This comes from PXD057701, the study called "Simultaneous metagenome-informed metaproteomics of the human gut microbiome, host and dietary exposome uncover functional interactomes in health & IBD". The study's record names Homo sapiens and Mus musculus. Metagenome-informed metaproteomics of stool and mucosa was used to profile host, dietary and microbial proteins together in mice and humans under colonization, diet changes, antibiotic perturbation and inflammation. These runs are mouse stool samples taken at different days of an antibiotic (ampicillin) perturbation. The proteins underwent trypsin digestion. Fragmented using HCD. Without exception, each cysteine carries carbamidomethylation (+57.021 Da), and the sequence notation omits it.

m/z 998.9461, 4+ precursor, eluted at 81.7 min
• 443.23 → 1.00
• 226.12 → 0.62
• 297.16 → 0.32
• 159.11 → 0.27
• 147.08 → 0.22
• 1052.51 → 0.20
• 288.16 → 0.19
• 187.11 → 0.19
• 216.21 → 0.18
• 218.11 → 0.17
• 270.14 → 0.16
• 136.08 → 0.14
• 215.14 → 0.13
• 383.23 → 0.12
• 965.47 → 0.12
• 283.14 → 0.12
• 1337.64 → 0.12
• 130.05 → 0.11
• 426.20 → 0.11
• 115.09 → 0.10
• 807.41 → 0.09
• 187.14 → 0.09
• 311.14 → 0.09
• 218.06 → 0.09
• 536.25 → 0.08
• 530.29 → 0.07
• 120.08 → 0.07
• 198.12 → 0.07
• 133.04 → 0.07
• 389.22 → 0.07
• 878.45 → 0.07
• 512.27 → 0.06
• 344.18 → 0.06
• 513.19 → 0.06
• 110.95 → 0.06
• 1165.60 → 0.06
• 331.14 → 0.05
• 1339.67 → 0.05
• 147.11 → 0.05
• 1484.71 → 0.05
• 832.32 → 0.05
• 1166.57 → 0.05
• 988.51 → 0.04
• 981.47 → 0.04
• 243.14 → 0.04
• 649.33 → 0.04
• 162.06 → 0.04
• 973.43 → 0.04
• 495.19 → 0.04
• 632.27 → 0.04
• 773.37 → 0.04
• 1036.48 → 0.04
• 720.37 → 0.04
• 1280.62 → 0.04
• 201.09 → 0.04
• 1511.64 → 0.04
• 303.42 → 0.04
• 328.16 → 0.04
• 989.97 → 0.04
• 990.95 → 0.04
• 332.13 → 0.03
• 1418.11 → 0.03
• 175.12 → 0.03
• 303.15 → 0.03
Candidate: SVTLECPDGSELSHTYTHIESCLCQDTVCGLPQAQ (0.60); alternatively another sequence or form (0.40)
Observed mass: 3991.755 Da
Ion assignments: y1-NH3 (130.05); immonium C(cam) (133.04); immonium Y (136.08); y1 (147.08); a2 (159.11); b2 (187.11); int TL-CO (187.14); int PQ-CO (198.12); y2-NH3 (201.09); int TL (215.14); int CG (218.06); y2 (218.11); int PQ (226.12); int LE (243.14); b3-H2O (270.14); b3 (288.16); int PQA (297.16); y3-H2O (328.16); int CGL (331.14); int TLE (344.18); b4-H2O (383.23); y4-NH3 (426.20); y4 (443.23); b5-H2O (512.27); b5 (530.29); y7 (773.37)